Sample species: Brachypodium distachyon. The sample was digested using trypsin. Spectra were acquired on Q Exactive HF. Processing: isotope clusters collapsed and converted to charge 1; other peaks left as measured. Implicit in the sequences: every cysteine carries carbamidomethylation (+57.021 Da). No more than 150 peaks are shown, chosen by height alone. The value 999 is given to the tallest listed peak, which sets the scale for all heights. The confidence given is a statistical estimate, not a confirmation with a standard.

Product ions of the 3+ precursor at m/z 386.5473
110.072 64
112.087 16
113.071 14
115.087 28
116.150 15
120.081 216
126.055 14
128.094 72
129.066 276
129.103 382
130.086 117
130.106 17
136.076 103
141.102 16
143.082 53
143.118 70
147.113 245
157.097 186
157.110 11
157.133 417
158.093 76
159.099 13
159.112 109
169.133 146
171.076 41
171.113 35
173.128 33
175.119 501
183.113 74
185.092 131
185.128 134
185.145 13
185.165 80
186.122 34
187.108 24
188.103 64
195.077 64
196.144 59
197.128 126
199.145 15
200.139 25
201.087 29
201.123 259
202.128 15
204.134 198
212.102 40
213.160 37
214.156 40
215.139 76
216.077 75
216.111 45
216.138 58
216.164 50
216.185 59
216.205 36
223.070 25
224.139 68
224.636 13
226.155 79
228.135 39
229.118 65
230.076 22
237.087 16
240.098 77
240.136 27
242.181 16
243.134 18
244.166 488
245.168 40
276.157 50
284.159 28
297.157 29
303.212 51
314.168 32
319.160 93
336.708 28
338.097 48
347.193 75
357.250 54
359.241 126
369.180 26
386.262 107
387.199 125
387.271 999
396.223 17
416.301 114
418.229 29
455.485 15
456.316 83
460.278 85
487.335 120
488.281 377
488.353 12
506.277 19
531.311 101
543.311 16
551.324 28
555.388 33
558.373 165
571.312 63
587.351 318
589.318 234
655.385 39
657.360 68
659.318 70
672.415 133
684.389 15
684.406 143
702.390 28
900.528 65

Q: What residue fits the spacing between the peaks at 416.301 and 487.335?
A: The residue mass of alanine (A) is 71.037, which matches the gap of 71.034.

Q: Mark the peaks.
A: 175.12 (y1 +R); 303.21 (y2 +K); 416.30 (y3 +L); 487.34 (y4 +A); 558.37 (y5 +A); 672.42 (y6 +N); 336.71 (y6(2+)); 900.53 (y8 +DL); 157.11 (y1-H2O); 158.09 (y1-NH3); 200.14 (y3-NH3(2+)); 655.39 (y6-NH3); 240.10 (b2-H2O); 112.09 (imm. R-NH3)

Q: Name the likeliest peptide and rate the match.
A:
#1 EQDLNAALKR [near certain]

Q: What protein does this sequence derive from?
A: Enoyl reductase (ER) domain-containing protein (LOC100828038, I1ITI3), residues 215 to 224; it is shared, with other genes numbering 1.

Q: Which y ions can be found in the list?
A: y1, y2, y3, y4, y5, y6 and y8.

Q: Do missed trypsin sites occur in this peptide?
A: The missed-cleavage count is 1, with no cut after K9.